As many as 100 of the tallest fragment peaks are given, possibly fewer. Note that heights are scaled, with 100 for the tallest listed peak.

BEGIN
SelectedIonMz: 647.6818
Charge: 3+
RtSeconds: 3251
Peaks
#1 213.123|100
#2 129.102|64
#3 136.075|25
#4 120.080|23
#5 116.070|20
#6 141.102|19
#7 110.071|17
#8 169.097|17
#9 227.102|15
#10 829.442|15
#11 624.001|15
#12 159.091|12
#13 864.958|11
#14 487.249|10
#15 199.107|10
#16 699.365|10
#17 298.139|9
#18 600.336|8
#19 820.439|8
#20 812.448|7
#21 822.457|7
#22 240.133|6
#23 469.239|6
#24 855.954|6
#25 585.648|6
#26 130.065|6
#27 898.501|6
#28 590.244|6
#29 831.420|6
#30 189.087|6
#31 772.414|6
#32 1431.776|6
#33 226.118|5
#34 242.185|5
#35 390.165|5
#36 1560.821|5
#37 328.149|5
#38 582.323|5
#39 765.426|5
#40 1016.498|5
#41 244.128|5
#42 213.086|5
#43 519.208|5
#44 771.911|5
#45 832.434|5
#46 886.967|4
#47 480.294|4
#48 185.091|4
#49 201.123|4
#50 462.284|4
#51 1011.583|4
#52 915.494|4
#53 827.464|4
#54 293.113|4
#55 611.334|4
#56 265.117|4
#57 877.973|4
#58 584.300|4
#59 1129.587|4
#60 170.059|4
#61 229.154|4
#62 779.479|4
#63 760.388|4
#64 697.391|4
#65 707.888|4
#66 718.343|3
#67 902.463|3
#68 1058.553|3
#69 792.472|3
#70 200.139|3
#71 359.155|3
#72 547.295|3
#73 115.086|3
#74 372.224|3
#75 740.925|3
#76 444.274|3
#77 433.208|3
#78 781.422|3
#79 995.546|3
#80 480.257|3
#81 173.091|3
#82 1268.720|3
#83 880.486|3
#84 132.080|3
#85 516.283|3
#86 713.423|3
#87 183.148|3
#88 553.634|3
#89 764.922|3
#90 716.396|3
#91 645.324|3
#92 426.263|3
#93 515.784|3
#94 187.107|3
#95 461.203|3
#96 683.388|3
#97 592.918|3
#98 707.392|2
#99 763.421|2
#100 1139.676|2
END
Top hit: APEYEKIANILKDKDPP
Confidence in the match: firm
Mods: none
Formula: C88H141N21O28
Theoretical neutral mass: 1940.0255 Da
Explained intensity: 45%
Bond coverage: 14 of 16
Protein match: Protein disulfide-isomerase A4 (PDIA4, P13667)
Order not fixed by the main ion series: K12-K14
Ion assignments: {"116.070": "y1", "136.075": "Imm-Y", "141.102": "a2", "169.097": "b2", "213.123": "y2", "298.139": "b3", "328.149": "y3", "359.155": "int(DKD)", "372.224": "int(KDK)", "390.165": "int(PEY)", "433.208": "a4", "461.203": "b4", "487.249": "int(KDKD)", "519.208": "int(PEYE)", "547.295": "y10-NH3++", "590.244": "b5", "624.001": "y16+++", "699.365": "y6", "718.343": "b6", "740.925": "y13++", "760.388": "int(PEYEKI)", "812.448": "y7", "822.457": "y14++", "831.420": "b7", "855.954": "b15-H2O++", "864.958": "b15++", "877.973": "y15-H2O++", "886.967": "y15++", "902.463": "b8", "1016.498": "b9", "1129.587": "b10"}

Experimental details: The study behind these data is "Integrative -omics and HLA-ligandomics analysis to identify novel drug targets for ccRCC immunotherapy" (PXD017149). In terms of species, the sample is from Homo sapiens. HLA class I (W6/32) and class II (Tü39, L243) peptide complexes immunoaffinity purified from tissue; peptides analysed by reversed-phase nanoLC-MS/MS on LTQ Orbitrap, five technical replicates per sample; Proteome Discoverer search, unspecific cleavage, 5% FDR. Recorded for this sample: material: tumor tissue; clinical group: clear cell renal cell carcinoma; extract: HLA class II peptides (Tü39 and L243 immunoprecipitation). These are peptides measured without any protease digest. Tandem mass spectra were obtained on LTQ Orbitrap by means of HCD fragmentation.